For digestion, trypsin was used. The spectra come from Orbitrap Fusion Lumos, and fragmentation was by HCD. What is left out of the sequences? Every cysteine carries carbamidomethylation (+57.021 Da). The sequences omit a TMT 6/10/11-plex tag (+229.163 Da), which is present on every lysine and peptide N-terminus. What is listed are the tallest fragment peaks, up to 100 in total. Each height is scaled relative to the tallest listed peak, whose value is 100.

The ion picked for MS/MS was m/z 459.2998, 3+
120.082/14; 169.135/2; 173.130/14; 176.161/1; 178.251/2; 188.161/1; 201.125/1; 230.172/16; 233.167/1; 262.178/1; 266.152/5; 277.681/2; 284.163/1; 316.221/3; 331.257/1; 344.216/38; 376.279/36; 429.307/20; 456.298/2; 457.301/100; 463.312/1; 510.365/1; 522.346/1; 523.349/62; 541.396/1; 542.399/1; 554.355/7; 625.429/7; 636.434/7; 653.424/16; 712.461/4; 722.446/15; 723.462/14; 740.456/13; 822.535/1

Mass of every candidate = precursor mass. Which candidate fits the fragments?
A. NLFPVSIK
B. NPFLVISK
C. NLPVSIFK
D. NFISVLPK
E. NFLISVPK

Answer C: NLPVSIFK.

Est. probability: 99%
Ion assignments: y1 = 376.279; y2 = 523.349; y2(2+) = 262.178; y3 = 636.434; y4 = 723.462; y5 = 822.535; b1 = 344.216; b2 = 457.301; b3 = 554.355; b4 = 653.424; b5 = 740.456; b5-18 = 722.446; a1 = 316.221; a2 = 429.307; a4 = 625.429; a5 = 712.461; internal SI-28 = 173.130; internal SI = 201.125; internal PVS-18 = 266.152; internal PVS = 284.163; Imm-F = 120.082; intact tag = 230.172